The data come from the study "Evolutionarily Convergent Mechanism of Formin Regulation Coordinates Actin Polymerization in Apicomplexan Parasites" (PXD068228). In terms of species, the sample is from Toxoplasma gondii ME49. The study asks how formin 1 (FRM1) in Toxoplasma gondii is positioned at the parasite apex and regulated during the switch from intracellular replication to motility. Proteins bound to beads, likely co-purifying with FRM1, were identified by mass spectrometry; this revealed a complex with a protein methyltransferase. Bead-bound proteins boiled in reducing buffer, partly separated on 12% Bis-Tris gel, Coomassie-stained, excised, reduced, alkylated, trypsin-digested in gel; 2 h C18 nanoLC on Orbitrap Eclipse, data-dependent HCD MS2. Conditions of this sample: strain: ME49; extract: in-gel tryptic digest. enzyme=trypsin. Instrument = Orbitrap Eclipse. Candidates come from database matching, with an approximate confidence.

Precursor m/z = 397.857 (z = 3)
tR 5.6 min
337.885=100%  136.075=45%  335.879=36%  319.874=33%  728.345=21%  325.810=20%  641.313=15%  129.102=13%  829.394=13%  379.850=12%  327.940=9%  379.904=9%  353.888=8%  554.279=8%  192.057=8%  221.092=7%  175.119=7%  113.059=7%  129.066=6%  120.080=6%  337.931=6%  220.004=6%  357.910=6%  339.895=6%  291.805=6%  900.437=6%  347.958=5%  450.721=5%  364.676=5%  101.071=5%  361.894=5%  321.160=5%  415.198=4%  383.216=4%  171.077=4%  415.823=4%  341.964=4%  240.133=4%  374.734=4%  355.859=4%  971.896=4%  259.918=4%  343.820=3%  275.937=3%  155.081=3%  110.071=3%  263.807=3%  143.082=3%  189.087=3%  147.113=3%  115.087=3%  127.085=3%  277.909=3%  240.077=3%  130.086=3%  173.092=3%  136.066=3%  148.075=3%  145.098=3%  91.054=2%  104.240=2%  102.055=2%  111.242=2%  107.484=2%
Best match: YGAATSSGNHAR (confident, 99%)
Monoisotopic mass: 1190.5428 Da; Intensity explained: 27%; Protein match: Serine aminopeptidase S33 domain-containing protein (TGME49_286580, S8F5C0); Protein positions: 885-896; Observed mass: 1190.549 Da
Peak identities:
175.119,y1
383.216,y3
554.279,y5
641.313,y6
321.160,y6^2
728.345,y7
364.676,y7^2
829.394,y8
415.198,y8^2
900.437,y9
450.721,y9^2
221.092,b2
110.071,Imm-H
136.075,Imm-Y